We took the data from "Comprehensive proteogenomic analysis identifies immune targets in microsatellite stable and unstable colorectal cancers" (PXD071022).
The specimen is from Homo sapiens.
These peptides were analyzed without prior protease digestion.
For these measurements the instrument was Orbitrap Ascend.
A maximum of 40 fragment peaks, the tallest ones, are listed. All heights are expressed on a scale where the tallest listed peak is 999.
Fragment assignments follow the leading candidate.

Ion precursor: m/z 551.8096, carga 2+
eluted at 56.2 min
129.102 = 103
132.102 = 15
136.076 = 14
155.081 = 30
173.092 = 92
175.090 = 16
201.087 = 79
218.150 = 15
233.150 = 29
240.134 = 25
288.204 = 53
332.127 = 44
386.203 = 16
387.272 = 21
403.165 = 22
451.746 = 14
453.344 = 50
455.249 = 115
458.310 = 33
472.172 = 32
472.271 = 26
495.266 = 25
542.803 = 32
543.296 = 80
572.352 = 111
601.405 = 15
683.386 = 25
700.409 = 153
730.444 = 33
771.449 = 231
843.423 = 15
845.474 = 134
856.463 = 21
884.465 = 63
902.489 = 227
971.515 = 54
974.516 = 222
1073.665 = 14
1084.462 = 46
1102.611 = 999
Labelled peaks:
mz,ion
132.102,y_1
601.405,y_5
730.444,y_6
845.474,y_7
974.516,y_8
386.203,b_6++
971.515,b_8
240.134,b_2-H2O
542.803,parent-H2O++
543.296,parent-NH3++
1102.611,parent
Peptide matches: {"KEDELRTVL": "99%"}
Elemental formula: C47H83N13O17 | Bonds covered: 6 of 8 | Taxon: Homo sapiens | Observed mass: 1101.605 Da | Residues the ladder does not order: L5-R6, T7-V8
Likely also present: AEMAQNAVRL/2 at m/z 551.79, with b_2 201.087, y_2 288.204, b_3 332.127, y_3 387.272, b_4 403.165, y_4 458.310, y_5 572.352, y_6 700.409, y_7 771.449, y_8 902.489